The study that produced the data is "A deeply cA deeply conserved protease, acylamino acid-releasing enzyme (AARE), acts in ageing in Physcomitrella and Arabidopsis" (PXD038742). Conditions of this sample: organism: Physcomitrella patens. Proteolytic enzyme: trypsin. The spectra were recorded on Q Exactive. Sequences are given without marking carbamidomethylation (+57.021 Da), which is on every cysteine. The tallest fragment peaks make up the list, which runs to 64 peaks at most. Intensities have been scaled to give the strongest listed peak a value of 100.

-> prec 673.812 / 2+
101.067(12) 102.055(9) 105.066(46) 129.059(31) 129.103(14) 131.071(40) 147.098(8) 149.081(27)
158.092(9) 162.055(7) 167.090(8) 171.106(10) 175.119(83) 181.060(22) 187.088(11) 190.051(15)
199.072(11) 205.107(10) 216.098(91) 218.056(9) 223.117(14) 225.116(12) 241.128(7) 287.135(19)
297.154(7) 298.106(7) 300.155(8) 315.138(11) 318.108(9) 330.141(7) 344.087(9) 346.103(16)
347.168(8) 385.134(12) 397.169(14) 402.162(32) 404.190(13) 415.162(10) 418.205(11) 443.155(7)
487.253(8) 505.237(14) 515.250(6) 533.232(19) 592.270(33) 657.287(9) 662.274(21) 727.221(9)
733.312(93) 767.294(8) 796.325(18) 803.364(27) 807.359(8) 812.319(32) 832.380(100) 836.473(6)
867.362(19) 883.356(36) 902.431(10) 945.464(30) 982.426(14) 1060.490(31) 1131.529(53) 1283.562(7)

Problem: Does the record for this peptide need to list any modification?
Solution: Negative.

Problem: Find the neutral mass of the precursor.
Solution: In daltons, 1345.609, from (m/z − 1.00728) × 2.

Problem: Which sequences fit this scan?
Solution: SQADIVAEENDR [confident, 99%]

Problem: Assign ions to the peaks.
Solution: immonium E at 102.055, y1-NH3 at 158.092, y1 at 175.119, b2-NH3 at 199.072, b2 at 216.098, b3 at 287.135, int. ADI at 300.155, b4-NH3 at 385.134, b4 at 402.162, y3 at 404.190, a5 at 487.253, b5 at 515.250, y4 at 533.232, y5 at 662.274, y6 at 733.312, y7 at 832.380, y8 at 945.464, y9 at 1060.490, y10 at 1131.529

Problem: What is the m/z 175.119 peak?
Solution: m/z 175.119, ion y1, the last residue (R), charge 1+.

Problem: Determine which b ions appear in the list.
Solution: b2, b3, b4 and b5.

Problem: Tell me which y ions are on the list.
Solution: y1, y3, y4, y5, y6, y7, y8, y9 and y10.

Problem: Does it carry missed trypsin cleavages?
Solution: Zero missed sites.